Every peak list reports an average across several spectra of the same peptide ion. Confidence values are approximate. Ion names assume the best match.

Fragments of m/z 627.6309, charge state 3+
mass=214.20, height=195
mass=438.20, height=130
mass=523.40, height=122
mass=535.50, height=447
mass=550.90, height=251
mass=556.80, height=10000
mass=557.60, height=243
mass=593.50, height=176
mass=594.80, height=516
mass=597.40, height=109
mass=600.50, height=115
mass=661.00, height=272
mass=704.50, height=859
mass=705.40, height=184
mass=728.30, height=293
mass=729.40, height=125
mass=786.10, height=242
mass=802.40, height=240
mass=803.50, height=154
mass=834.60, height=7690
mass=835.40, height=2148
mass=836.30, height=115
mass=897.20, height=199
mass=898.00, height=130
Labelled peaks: 728.30 is y6, 661.00 is y12(2+), 704.50 is y13(2+) +S, 786.10 is y14(2+) +Y, 834.60 is y15(2+) +P, 556.80 is y15(3+), 594.80 is y16(3+) +N, 729.40 is y6 13C
Proposed peptides: {"VNPYSAGM(ox)GLM(ox)PGHVYR": "90%"}
Modified residues: oxidation on M8 and oxidation on M11; Calculated monoisotopic mass: 1879.8709 Da; Intensity explained: 80%; Protein: 4-aminobutyrate aminotransferase GabT (gabT, P22256); Residues: 152-168; Stretches of unproven order: A6-M11, P12-R17

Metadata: Source organism: Escherichia coli. The peptide ions were fragmented by CID. MS2 resolution: low (0.5 m/z tolerance).